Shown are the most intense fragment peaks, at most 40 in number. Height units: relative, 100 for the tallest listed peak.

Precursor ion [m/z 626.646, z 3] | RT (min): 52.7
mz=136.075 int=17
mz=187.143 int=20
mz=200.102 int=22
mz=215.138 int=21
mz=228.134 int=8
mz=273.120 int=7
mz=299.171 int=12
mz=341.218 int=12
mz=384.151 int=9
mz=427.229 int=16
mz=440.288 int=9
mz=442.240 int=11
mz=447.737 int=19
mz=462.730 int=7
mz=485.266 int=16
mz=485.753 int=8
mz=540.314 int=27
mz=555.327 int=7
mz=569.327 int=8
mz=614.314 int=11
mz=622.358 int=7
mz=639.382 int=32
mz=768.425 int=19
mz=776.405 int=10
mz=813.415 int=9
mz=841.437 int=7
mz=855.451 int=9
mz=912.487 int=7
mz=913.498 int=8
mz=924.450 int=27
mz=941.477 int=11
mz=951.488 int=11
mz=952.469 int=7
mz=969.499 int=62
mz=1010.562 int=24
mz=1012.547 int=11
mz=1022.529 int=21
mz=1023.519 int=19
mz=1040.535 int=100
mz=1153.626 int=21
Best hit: LGMGTNMYPSSALLGTHK, about even
Peak identities:
136.075 immonium Y
442.240 y4
555.327 y5
913.498 y9
1010.562 y10

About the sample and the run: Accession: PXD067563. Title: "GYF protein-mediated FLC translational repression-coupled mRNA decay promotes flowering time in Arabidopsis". The sample derives from Arabidopsis thaliana. Recorded for this sample: material: seedlings; time: 1 week old; genotype: wild type; treatment: GFP-Trap pull-down; extract: GFP-Trap immunoprecipitate, on-bead digest. Cleavage enzyme: trypsin. Instrument: Orbitrap Eclipse, HCD.